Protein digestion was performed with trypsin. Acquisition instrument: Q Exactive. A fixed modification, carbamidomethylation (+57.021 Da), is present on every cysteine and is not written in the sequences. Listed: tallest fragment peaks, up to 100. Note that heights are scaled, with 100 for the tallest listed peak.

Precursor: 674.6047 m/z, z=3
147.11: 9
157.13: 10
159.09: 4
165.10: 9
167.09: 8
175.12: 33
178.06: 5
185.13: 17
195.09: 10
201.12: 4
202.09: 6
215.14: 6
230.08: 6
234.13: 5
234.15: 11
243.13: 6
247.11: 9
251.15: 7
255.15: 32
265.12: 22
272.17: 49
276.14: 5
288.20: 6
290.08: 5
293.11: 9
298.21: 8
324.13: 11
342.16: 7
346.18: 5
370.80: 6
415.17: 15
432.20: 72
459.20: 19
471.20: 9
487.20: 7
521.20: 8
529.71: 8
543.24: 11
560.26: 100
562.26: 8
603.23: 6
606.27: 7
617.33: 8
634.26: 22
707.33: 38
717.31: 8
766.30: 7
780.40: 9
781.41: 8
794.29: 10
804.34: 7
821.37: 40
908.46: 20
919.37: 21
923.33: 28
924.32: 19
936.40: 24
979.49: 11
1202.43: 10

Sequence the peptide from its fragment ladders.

The precursor at m/z 674.6047 with charge 3+ has a neutral mass of 2020.792 Da.

Beginning at water plus a proton (19.018), read the y ions from the C-terminus:
y1 175.12: +156.10 = R
y2 272.17: +97.05 = P
y3 432.20: +160.03 = C(+57.02)
y4 560.26: +128.06 = Q
y5 707.33: +147.07 = F
y6 821.37: +114.04 = N
y7 936.40: +115.03 = D
Remaining mass between the last y ion and MH+: 1085.40 = unidentified residues

b series, N-terminal residue first, counted from a proton (1.007):
b2 293.11: +292.10 = a gap that fits E + Y (order open)
b4 487.20: +194.09 = a gap that fits G + H, or P + P (order open)
b5 634.26: +147.06 = F
b6 794.29: +160.03 = C(+57.02)
b7 923.33: +129.04 = E

Given the precursor mass, the b ion at 923.33 and the y ion at 936.40 break bonds that are 163.08 apart: Y

Reading, N- to C-terminus: <292.10><194.09>FCEYDNFQCPR (unresolved stretches are given as masses).

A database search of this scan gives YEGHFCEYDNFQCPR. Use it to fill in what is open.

YE accounts for the 292.10 gap (calc. 292.106).
GH accounts for the 194.09 gap (calc. 194.080).
Whole peptide: calculated 2020.783 Da, measured 2020.792.

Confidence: confident
Peak annotations:
167.09  GH-28 internal
175.12  y1
195.09  GH internal
230.08  DN internal
255.15  y2-17
265.12  a2
272.17  y2
276.14  FQ internal
290.08  CE internal
293.11  b2
324.13  EGH internal
342.16  GHF internal
415.17  y3-17
432.20  y3
459.20  a4
471.20  EGHF internal
487.20  b4
543.24  y4-17
560.26  y4
606.27  a5
634.26  b5
707.33  y5
766.30  a6
794.29  b6
804.34  y6-17
821.37  y6
919.37  y7-17
923.33  b7
936.40  y7